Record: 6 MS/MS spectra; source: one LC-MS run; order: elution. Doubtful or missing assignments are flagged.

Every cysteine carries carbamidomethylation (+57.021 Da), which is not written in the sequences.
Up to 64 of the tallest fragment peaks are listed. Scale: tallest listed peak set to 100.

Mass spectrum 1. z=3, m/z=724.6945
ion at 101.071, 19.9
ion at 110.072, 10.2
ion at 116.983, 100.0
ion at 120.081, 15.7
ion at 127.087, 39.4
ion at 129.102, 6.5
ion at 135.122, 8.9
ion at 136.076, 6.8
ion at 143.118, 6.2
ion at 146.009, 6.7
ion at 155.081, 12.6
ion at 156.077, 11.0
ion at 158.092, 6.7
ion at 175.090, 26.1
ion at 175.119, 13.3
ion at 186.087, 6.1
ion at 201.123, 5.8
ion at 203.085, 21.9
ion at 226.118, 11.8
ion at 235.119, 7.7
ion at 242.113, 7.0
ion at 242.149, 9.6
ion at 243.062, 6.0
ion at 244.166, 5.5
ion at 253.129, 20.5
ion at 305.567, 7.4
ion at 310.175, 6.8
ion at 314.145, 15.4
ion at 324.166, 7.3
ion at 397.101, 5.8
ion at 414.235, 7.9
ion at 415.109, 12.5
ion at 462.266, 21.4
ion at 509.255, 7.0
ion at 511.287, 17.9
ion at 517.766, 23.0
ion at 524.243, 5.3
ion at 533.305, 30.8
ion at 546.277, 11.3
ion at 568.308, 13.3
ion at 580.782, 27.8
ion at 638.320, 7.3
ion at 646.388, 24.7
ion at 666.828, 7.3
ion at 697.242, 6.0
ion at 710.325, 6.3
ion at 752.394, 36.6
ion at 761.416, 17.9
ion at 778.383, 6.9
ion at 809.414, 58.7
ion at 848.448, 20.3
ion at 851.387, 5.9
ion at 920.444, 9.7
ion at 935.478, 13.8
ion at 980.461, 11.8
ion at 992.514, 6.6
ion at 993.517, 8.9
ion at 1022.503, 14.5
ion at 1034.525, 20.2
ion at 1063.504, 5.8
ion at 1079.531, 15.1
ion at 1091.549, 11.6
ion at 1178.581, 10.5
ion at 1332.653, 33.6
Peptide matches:
1. AMLQEHVGNLGSSSDLASTVR, probability 99%
Bond coverage: 12 of 20
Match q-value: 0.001
Peptide ends: one end was not made by the enzyme
Fragment annotation: [(533.305, "y5+"), (175.090, "a2+"), (646.388, "y6+"), (203.085, "b2+"), (462.266, "y4+"), (848.448, "y8+"), (101.071, "Imm-Q"), (761.416, "y7+"), (1079.531, "y11+"), (1022.503, "y10+"), (935.478, "y9+"), (175.119, "y1+"), (980.461, "b9+"), (110.072, "Imm-H"), (920.444, "y18-NH3++"), (158.092, "y1-NH3+"), (710.325, "b6+")]

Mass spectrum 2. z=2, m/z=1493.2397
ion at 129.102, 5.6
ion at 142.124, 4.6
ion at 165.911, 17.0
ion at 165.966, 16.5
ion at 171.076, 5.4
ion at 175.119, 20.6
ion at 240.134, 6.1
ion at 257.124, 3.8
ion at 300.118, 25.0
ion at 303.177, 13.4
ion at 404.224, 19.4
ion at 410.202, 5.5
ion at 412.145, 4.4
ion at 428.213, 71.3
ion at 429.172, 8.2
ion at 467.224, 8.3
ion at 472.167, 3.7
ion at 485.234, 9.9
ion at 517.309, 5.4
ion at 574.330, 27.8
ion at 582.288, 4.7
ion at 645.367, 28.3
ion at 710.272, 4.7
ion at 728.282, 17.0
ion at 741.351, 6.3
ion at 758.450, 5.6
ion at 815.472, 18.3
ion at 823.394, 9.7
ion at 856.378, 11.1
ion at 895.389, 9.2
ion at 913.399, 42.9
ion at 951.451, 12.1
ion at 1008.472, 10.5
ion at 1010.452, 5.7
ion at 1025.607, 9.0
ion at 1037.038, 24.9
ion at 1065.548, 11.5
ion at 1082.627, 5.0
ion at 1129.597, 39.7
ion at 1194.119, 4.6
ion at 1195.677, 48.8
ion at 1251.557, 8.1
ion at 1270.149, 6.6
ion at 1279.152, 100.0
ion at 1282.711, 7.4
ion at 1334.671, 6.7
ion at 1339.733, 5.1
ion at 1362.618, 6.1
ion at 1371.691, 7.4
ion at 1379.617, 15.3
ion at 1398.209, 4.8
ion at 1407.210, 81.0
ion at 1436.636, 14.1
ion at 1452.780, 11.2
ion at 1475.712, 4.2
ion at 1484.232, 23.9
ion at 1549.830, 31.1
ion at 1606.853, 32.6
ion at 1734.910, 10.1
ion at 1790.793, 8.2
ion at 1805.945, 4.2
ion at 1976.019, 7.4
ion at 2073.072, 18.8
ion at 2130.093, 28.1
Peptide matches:
1. GDAGQP[Oxidation]GEKGPP[Oxidation]GAQGPP[Oxidation]GSP[Oxidation]GPLGIAGLTGAR, probability 70%
Fragment annotation: [(1279.152, "y28++"), (1407.210, "y31++"), (428.213, "int P[Oxidation]GEK"), (1195.677, "y13+"), (913.399, "b10+"), (1129.597, "y25++"), (1606.853, "y18+"), (1549.830, "y17+"), (645.367, "y7+"), (2130.093, "y24+"), (574.330, "y6+"), (300.118, "int P[Oxidation]GE"), (1037.038, "y23++"), (1484.232, "p-H2O++"), (175.119, "y1+"), (404.224, "y4+"), (2073.072, "y23+"), (815.472, "y9+"), (728.282, "b8+"), (1379.617, "b15+"), (1436.636, "b16+"), (303.177, "y3+"), (1065.548, "y24++"), (1452.780, "y16+"), (856.378, "b9+"), (1734.910, "y19+"), (485.234, "int P[Oxidation]GEKG"), (895.389, "b10-H2O+"), (1025.607, "y11+"), (467.224, "int PP[Oxidation]GAQ"), (1790.793, "b20+"), (429.172, "b5+"), (1251.557, "b14+"), (1371.691, "y30++"), (1976.019, "y22+"), (1282.711, "y14+"), (1334.671, "y29-NH3++"), (1270.149, "y28-H2O++"), (1010.452, "b11+"), (758.450, "y8+"), (517.309, "y5+"), (171.076, "int P[Oxidation]G"), (1339.733, "y15+"), (1082.627, "y12+"), (1398.209, "y31-H2O++"), (710.272, "b8-H2O+"), (582.288, "int P[Oxidation]GEKGP"), (1194.119, "y26++"), (412.145, "b5-NH3+"), (1805.945, "y20+"), (257.124, "int AGQ")]

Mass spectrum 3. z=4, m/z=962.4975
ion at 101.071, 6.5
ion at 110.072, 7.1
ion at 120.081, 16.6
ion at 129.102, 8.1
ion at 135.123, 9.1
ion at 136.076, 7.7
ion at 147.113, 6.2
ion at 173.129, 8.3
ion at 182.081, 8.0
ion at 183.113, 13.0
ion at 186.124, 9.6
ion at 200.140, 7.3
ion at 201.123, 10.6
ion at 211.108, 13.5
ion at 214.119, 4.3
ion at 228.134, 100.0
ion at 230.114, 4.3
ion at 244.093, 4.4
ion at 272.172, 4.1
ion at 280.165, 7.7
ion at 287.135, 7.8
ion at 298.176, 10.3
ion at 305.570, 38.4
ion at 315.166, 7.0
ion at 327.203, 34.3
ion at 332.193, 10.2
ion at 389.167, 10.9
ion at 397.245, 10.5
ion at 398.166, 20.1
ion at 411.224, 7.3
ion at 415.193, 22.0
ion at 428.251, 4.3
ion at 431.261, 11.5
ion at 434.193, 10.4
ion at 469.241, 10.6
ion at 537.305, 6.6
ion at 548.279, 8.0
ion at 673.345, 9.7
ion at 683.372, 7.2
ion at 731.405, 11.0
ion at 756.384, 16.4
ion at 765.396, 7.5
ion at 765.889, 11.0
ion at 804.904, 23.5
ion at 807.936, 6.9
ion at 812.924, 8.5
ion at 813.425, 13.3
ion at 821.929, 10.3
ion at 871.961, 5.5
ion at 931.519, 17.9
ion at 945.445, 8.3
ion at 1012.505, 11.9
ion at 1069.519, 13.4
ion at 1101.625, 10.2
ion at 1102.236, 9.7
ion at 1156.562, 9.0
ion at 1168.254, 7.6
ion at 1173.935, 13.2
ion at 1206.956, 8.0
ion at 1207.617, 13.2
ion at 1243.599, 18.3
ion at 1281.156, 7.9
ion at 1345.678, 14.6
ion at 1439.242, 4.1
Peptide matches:
1. INVTDSLDLTTLSIKETHKDDGGQYGITVSNVVGQK as its M+1 isotope, probability 50%
2. INVTDSLDLTTLSIKETHKDDGGQ[Deamidated]YGITVSNVVGQK, probability 40%
The extra dalton could be deamidation or an isotope peak.
Fragment annotation (top candidate): [(228.134, "b2+"), (327.203, "b3+"), (931.519, "y9+"), (211.108, "b2-NH3+"), (1173.935, "y33+++"), (431.261, "y4+"), (731.405, "y7+"), (332.193, "y3+"), (1101.625, "y11+"), (129.102, "y1-H2O+"), (1206.956, "y34+++"), (136.076, "Imm-Y"), (200.140, "a2+"), (411.224, "b4-NH3+"), (110.072, "Imm-H"), (315.166, "y3-NH3+"), (101.071, "Imm-Q"), (147.113, "y1+"), (428.251, "b4+")]

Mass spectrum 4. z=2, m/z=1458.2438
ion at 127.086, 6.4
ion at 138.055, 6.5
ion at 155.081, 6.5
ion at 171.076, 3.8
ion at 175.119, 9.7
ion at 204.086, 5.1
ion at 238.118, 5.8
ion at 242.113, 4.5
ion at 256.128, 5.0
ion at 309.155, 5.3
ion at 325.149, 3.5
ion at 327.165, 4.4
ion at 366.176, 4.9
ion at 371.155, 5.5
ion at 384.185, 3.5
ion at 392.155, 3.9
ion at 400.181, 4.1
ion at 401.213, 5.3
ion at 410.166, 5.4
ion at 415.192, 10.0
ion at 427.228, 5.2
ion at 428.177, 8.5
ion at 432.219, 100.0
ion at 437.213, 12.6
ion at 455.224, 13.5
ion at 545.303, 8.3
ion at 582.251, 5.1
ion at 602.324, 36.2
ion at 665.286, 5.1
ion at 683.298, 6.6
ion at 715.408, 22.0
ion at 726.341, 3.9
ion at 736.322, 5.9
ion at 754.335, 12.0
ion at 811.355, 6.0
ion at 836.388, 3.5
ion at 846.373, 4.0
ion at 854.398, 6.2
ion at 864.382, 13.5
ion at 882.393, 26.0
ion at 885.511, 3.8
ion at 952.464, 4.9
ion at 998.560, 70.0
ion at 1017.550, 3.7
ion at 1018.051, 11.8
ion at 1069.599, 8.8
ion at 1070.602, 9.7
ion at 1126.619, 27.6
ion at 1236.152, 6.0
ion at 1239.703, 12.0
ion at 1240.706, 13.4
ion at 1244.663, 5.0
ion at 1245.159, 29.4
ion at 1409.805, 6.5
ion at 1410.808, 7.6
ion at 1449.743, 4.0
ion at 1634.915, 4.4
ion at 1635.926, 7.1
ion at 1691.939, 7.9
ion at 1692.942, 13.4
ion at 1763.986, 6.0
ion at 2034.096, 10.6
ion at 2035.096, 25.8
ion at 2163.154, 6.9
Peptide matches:
1. GPSGEPGTAGAP[Oxidation]GTAGPQGLLGAP[Oxidation]GILGLP[Oxidation]GSR, probability 70%
Fragment annotation: [(432.219, "y4+"), (998.560, "y10+"), (602.324, "y6+"), (1126.619, "y12+"), (882.393, "b11+"), (715.408, "y7+"), (864.382, "b11-H2O+"), (455.224, "int PGTAGA"), (1692.942, "y18+ M+1"), (1240.706, "y13+ M+1"), (754.335, "b9+"), (1239.703, "y13+"), (2034.096, "y22+"), (415.192, "y4-NH3+"), (1070.602, "y11+ M+1"), (175.119, "y1+"), (1069.599, "y11+"), (428.177, "b5+"), (545.303, "y5+"), (1691.939, "y18+"), (1410.808, "y15+ M+1"), (1635.926, "y17+ M+1"), (683.298, "b8+"), (155.081, "b2+"), (1409.805, "y15+"), (127.086, "a2+"), (854.398, "a11+"), (1236.152, "y28-NH3++"), (811.355, "b10+"), (736.322, "b9-H2O+"), (238.118, "int PGT-H2O"), (371.155, "int PSGE"), (410.166, "b5-H2O+"), (665.286, "b8-H2O+"), (582.251, "b7+"), (256.128, "int PGT"), (1244.663, "y28++"), (242.113, "b3+"), (327.165, "int PGTA"), (1634.915, "y17+"), (400.181, "a5+"), (726.341, "a9+"), (171.076, "int P[Oxidation]G"), (885.511, "y9+"), (1017.550, "y22++"), (384.185, "int PGTAG")]

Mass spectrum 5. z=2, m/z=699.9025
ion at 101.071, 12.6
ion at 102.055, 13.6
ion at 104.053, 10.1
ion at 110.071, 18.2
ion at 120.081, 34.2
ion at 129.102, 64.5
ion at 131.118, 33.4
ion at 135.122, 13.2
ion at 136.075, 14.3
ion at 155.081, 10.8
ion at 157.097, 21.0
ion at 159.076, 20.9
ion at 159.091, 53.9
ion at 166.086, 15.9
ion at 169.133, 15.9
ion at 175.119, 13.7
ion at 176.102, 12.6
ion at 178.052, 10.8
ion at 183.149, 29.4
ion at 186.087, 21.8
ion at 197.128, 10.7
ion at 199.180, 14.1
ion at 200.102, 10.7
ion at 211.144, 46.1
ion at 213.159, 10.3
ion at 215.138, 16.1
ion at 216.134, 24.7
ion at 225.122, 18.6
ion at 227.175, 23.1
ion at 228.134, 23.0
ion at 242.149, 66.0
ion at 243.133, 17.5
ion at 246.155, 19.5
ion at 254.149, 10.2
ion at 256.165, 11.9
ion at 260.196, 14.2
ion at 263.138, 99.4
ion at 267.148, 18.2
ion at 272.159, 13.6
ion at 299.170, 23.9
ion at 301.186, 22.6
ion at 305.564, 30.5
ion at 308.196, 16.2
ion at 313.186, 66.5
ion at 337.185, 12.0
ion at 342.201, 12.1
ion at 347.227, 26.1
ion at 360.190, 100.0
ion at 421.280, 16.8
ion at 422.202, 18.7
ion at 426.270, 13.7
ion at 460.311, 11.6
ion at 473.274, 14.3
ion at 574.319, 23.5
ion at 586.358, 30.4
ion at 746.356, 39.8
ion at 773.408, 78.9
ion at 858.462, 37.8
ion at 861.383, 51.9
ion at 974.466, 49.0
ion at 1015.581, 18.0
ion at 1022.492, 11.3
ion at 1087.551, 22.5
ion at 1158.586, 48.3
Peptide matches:
1. GVVQDLQQAISKL, probability 75%
Fragment annotation: [(129.102, "a2+"), (347.227, "y3+"), (157.097, "b2+"), (1015.581, "y9+"), (260.196, "y2+"), (101.071, "Imm-Q"), (256.165, "b3+"), (460.311, "y4+")]

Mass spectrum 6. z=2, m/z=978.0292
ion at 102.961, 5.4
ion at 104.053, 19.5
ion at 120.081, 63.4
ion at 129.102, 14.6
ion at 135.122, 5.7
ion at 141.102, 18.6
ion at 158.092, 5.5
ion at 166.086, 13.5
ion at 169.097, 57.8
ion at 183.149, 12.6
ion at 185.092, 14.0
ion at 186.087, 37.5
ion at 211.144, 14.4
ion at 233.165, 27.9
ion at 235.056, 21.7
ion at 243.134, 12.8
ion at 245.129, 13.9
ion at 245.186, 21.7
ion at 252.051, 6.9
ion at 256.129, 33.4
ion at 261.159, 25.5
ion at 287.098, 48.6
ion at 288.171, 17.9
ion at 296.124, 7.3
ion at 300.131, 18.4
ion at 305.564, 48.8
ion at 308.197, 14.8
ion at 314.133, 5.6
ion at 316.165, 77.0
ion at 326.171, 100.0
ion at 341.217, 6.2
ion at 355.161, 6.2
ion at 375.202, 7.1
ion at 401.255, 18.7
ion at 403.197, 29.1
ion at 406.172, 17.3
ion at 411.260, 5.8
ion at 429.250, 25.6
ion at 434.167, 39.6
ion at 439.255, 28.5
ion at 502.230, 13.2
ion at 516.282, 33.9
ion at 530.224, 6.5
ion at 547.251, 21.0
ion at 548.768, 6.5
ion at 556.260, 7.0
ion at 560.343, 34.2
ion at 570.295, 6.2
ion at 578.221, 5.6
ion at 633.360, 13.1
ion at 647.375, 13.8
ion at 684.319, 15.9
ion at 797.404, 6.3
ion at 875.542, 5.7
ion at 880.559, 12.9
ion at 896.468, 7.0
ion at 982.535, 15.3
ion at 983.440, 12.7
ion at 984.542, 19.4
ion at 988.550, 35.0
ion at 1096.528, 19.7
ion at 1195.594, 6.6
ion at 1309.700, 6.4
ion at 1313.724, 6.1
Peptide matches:
1. NANPSELEQIVLSPAFIL, probability 90%
Bond coverage: 8 of 17
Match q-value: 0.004
Peptide ends: one end was not made by the enzyme
Fragment annotation: [(120.081, "Imm-F"), (186.087, "b2+"), (560.343, "y5+"), (245.186, "y2+"), (1096.528, "b10+"), (300.131, "b3+"), (647.375, "y6+"), (983.440, "b9+"), (1195.594, "b11+"), (158.092, "a2+")]

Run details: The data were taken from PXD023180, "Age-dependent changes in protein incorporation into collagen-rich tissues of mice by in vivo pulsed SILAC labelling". The sample was prepared from Mus musculus. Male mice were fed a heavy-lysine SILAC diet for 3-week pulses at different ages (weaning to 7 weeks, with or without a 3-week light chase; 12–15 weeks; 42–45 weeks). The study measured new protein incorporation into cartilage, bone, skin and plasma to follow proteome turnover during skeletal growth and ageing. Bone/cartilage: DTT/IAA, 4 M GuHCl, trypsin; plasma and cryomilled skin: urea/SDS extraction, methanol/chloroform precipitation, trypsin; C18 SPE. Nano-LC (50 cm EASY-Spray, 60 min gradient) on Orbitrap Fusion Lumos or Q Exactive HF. Conditions of this sample: treatment: pulsed SILAC heavy lysine diet. Proteolytic enzyme: trypsin. The technique used to fragment the peptides was HCD.